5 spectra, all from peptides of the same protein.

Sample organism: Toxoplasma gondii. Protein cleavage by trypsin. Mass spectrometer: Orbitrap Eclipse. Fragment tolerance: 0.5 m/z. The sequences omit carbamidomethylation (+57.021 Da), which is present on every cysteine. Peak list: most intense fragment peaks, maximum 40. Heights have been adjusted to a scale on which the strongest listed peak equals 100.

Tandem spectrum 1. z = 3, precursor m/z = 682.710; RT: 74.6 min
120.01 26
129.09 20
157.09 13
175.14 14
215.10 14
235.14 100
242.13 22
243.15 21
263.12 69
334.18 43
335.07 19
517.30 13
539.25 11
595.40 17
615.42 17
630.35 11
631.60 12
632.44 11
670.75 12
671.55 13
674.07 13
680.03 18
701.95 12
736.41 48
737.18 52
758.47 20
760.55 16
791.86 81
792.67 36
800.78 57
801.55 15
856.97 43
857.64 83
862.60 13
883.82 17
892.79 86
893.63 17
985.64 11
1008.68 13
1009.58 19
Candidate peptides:
1) DFALQLEDEKVKLEQLK	secure, 99%
Assigned peaks:
* 517.30 = y4
* 630.35 = y5
* 758.47 = y6
* 857.64 = y7
* 985.64 = y8
* 615.42 = y10 2+
* 680.03 = y11 2+
* 736.41 = y12 2+
* 800.78 = y13 2+
* 856.97 = y14 2+
* 892.79 = y15 2+
* 263.12 = b2
* 334.18 = b3
* 129.09 = y1-H2O
* 242.13 = y2-H2O
* 235.14 = a2
* 595.40 = b10 2+ or y15 3+
* 120.01 = imm(F)

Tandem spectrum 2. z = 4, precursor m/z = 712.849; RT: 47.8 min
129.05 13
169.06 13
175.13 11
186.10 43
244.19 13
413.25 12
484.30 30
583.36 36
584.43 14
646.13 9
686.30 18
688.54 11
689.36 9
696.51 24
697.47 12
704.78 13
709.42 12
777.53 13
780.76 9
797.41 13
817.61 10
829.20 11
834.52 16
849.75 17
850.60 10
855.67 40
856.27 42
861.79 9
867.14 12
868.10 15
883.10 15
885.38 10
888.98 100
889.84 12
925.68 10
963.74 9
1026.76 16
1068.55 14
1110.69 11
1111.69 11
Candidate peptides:
1) GQVDDM[Oxidation]QRDIDALHQANQTLVATHR	secure, 99%
Assigned peaks:
* 175.13 = y1
* 413.25 = y3
* 484.30 = y4
* 583.36 = y5
* 696.51 = y6
* 797.41 = y7
* 925.68 = y8
* 1110.69 = y10
* 688.54 = y12 2+
* 780.76 = y14 2+
* 855.67 = y22 3+
* 186.10 = b2
* 1026.76 = b18 2+
* 829.20 = y15-H2O 2+
* 169.06 = b2-NH3
* 584.43 = y5 M+1
* 697.47 = y6 M+1

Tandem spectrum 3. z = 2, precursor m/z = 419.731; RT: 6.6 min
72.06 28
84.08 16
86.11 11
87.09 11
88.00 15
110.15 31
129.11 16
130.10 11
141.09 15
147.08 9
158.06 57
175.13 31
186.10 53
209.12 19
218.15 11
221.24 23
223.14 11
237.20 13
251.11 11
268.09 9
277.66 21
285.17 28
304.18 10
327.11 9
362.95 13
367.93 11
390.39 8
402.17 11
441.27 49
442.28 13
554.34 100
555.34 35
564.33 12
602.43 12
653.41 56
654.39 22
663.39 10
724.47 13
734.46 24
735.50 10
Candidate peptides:
1) NAVLHER	secure, 99%
Assigned peaks:
* 175.13 = y1
* 304.18 = y2
* 441.27 = y3
* 554.34 = y4
* 277.66 = y4 2+
* 653.41 = y5
* 724.47 = y6
* 362.95 = y6 2+
* 186.10 = b2
* 285.17 = b3
* 87.09 = a1
* 158.06 = a2
* 72.06 = imm(V)
* 86.11 = imm(L/I)
* 110.15 = imm(H)
* 442.28 = y3 M+1
* 555.34 = y4 M+1
* 654.39 = y5 M+1

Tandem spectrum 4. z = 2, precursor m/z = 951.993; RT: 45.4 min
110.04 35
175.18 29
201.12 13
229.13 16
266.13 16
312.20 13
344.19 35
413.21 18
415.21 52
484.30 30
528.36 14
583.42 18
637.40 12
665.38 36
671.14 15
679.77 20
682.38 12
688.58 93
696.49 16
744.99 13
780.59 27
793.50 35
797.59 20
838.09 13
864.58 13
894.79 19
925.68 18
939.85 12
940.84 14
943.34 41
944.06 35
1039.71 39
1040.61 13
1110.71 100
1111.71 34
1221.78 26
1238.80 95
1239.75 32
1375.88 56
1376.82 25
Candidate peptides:
1) DIDALHQANQTLVATHR	secure, 99%
Assigned peaks:
* 175.18 = y1
* 312.20 = y2
* 413.21 = y3
* 484.30 = y4
* 583.42 = y5
* 696.49 = y6
* 797.59 = y7
* 925.68 = y8
* 1039.71 = y9
* 1110.71 = y10
* 1238.80 = y11
* 1375.88 = y12
* 688.58 = y12 2+
* 744.99 = y13 2+
* 838.09 = y15 2+
* 894.79 = y16 2+
* 229.13 = b2
* 344.19 = b3
* 415.21 = b4
* 528.36 = b5
* 665.38 = b6
* 793.50 = b7
* 864.58 = b8
* 1221.78 = y11-NH3
* 201.12 = a2
* 637.40 = a6
* 780.59 = y14 2+ or y7-NH3
* 943.34 = p-H2O 2+
* 110.04 = imm(H)
* 1040.61 = y9 M+1
* 1111.71 = y10 M+1
* 1239.75 = y11 M+1
* 1376.82 = y12 M+1

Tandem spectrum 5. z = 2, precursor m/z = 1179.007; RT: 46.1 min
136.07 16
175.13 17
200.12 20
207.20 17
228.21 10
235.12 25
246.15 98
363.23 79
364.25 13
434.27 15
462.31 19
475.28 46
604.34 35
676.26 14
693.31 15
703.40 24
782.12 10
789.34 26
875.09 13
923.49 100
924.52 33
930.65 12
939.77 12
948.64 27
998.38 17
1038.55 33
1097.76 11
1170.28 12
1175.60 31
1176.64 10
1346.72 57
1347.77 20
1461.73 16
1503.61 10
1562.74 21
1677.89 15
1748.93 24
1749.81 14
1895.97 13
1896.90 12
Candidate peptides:
1) YAQVFADTDGNHDGYVEGGDAR	secure, 99%
Assigned peaks:
* 175.13 = y1
* 246.15 = y2
* 475.28 = y5
* 604.34 = y6
* 703.40 = y7
* 923.49 = y9
* 1038.55 = y10
* 1175.60 = y11
* 1346.72 = y13
* 1461.73 = y14
* 1562.74 = y15
* 782.12 = y15 2+
* 1677.89 = y16
* 1748.93 = y17
* 875.09 = y17 2+
* 1895.97 = y18
* 948.64 = y18 2+
* 1097.76 = y21 2+
* 235.12 = b2
* 363.23 = b3
* 462.31 = b4
* 228.21 = y2-H2O
* 207.20 = a2
* 434.27 = a4
* 1170.28 = p-H2O 2+
* 364.25 = b3 M+1
* 924.52 = y9 M+1
* 1176.64 = y11 M+1
* 1347.77 = y13 M+1
* 1749.81 = y17 M+1
* 1896.90 = y18 M+1

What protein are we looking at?
EF hand domain-containing protein (TGME49_227800, S8GFP6).

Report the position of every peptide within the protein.
YAQVFADTDGNHDGYVEGGDAR (333-354), DFALQLEDEKVKLEQLK (712-728), GQVDDMQRDIDALHQANQTLVATHR (757-781), DIDALHQANQTLVATHR (765-781), NAVLHER (836-842).

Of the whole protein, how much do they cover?
71 of its 1280 residues (6%).